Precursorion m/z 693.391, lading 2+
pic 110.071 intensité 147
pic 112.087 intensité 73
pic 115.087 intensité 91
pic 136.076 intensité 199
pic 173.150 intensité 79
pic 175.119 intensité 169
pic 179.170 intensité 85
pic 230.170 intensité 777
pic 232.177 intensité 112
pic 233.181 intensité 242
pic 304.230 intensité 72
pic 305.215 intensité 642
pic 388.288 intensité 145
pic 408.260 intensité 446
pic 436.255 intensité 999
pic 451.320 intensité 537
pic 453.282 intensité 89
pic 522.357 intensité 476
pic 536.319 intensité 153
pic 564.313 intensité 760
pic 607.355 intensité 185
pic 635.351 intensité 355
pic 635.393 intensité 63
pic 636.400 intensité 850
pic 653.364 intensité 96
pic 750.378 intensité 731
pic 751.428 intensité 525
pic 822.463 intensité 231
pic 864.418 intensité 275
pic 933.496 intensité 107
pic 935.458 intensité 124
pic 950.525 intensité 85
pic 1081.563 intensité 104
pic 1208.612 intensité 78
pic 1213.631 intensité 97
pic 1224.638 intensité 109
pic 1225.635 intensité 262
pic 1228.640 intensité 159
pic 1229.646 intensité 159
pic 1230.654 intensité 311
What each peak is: 451.320 = y1 | 522.357 = y2 | 636.400 = y3 | 751.428 = y4 | 822.463 = y5 | 950.525 = y6 | 436.255 = b1 | 564.313 = b2 | 635.351 = b3 | 750.378 = b4 | 864.418 = b5 | 935.458 = b6 | 933.496 = y6-NH3 | 408.260 = a1 | 536.319 = a2 | 607.355 = a3 | 305.215 = tag ion
Leading candidate: (tmtpro)-MQAN(deam)NAK(tmtpro)
How sure: 99%
Other candidates: none
Formula: C46[13C]14H102N12[15N]4O18S; Calculated mass: 1384.7630 Da; Matched intensity: 67%; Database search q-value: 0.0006; Protein match: Large ribosomal subunit protein eL29 (RPL29, P47914); Species: Homo sapiens; Precursor neutral mass: 1384.767 Da; Order taken from the database: none

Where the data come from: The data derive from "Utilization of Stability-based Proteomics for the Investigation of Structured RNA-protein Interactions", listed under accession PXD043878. The sample is from Homo sapiens. Protease: trypsin. Fragmentation: HCD; instrument: Orbitrap Exploris 480.